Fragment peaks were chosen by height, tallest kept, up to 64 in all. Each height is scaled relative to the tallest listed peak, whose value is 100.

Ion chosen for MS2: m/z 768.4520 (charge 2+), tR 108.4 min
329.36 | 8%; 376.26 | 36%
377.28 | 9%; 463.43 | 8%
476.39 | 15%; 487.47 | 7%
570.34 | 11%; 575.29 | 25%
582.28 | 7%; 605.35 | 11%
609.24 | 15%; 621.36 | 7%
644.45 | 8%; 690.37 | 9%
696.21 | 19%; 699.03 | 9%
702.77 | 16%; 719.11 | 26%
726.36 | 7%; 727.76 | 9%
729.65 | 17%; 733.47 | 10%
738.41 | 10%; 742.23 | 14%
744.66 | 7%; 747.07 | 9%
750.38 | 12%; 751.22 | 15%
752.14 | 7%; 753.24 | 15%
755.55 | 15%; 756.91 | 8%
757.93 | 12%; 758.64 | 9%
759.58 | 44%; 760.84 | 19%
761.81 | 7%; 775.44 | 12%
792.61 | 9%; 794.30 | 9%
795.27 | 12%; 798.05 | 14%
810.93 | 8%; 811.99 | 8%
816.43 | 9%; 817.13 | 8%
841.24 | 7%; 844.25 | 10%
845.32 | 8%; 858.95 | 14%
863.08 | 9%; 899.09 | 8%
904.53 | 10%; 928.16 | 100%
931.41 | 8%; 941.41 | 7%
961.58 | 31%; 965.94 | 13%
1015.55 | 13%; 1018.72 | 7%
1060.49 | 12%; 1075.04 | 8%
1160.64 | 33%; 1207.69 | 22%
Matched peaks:
ion	m/z
y1 +K(+229.16)	376.26
y3 +ND	605.35
y5 +GL	775.44
y6 +W	961.58
y7 +V	1060.49
y8 +F	1207.69
b1 +(+229.16)-V	329.36
b2 +F	476.39
b3 +V	575.29
b8	1160.64
a4	733.47
precursor-H2O^2+	759.58
y1 iso1	377.28
Matches:
1. (+229.16)-VFVWGLNDK(+229.16), 0.98
PTMs: a TMT 6/10/11-plex tag on the N-terminus and a TMT 6/10/11-plex tag on K9
Calculated monoisotopic mass: 1534.8913 Da
Precursor mass error: -1.2 ppm
Intensity explained: 30%
Cleavages seen: 6 of 8
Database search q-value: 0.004
Order taken from the database: G5-L6, N7-D8

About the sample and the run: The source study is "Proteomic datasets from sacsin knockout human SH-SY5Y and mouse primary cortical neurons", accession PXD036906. In terms of species, the sample is from Mus musculus. The digestion used trypsin. Fragmented by CID. MS2 resolution: low (0.5 m/z tolerance).